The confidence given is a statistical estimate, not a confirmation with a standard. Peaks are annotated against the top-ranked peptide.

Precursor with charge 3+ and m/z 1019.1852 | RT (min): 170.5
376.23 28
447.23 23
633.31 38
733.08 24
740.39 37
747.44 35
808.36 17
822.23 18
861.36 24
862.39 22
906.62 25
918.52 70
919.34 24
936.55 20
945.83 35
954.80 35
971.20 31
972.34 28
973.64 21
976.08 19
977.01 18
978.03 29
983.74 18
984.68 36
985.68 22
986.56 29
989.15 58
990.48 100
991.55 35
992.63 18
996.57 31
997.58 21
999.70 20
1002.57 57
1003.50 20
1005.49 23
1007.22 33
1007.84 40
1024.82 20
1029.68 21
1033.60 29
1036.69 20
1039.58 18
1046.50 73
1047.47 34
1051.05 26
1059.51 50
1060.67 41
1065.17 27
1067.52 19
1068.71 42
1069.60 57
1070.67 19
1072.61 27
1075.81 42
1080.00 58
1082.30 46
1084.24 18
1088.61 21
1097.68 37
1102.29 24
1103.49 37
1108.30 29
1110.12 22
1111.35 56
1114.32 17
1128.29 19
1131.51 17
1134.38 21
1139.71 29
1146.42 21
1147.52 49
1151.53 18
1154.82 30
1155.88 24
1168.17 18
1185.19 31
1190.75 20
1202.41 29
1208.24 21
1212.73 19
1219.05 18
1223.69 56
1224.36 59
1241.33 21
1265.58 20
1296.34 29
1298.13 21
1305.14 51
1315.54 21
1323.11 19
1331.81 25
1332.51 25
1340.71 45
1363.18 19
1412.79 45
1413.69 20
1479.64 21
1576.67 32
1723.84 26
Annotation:
376.23 → y1
447.23 → y2
633.31 → y3
747.44 → y4
861.36 → y5
918.52 → y6
1046.50 → y8
1147.52 → y9
1332.51 → y11
1479.64 → y12
740.39 → y12 2+
1033.60 → y17 2+
1111.35 → y18 2+
1185.19 → y19 2+
971.20 → y24 3+
990.48 → b9
1576.67 → b14
1723.84 → b15
954.80 → b17 2+
1005.49 → b18 2+
1069.60 → b20 2+
1154.82 → b22 2+
1305.14 → b24 2+
1340.71 → b25 2+
976.08 → y16-H2O 2+
996.57 → b18-H2O 2+
1331.81 → b25-H2O 2+
919.34 → y6 isotope
991.55 → b9 isotope
1047.47 → y8 isotope
Peptide matches: {"SGPFGQLFRPDNFIFGQTGAGNNWAK(tmt)": "firm, 99%"}
Modified residues: a TMT 6/10/11-plex tag on K26 | Molecular formula: C138[13C]4H204N37[15N]O38 | Calculated monoisotopic mass: 3054.5303 Da | Error: +1.1 ppm | Cleavages seen: 14 of 25 | Observed mass: 3054.534 Da | Order not fixed by the main ion series: S1-G2, P3-L7, P10-I14, G16-Q17, G19-A20

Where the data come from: Sample: Homo sapiens. The peptides come from proteins digested with trypsin. Setup: Orbitrap Fusion, CID. Low-resolution MS/MS; allow 0.5 m/z on fragment masses.